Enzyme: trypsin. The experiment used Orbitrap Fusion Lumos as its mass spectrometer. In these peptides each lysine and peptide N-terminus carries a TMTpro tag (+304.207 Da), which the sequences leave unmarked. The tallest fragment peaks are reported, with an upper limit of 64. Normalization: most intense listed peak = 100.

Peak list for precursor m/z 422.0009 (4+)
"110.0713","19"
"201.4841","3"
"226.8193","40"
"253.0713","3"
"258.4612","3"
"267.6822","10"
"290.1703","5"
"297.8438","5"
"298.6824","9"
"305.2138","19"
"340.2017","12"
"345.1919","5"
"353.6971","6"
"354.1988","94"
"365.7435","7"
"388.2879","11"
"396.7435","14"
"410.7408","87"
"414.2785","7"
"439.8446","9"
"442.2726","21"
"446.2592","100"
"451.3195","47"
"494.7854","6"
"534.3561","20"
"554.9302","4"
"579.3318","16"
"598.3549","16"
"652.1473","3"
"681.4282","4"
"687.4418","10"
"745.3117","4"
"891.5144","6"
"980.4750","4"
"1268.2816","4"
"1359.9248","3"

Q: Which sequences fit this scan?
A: HHQLAPVM(+15.99)K
Chance of being right: 99%
Alternatives: none

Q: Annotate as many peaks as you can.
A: 110.0713 immonium H, 290.1703 b2++, 297.8438 b5+++, 305.2138 whole tag, 345.1919 b3-H2O++, 354.1988 b3++, 410.7408 b4++, 414.2785 a1, 442.2726 b1, 446.2592 b5++, 451.3195 y1, 494.7854 b6++, 534.3561 y2-CH4SO, 579.3318 b2, 598.3549 y2, 891.5144 b5

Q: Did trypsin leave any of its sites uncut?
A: The peptide contains none.

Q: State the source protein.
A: Universal stress protein (Bd3193, Q6MIG5), residues 71 to 79.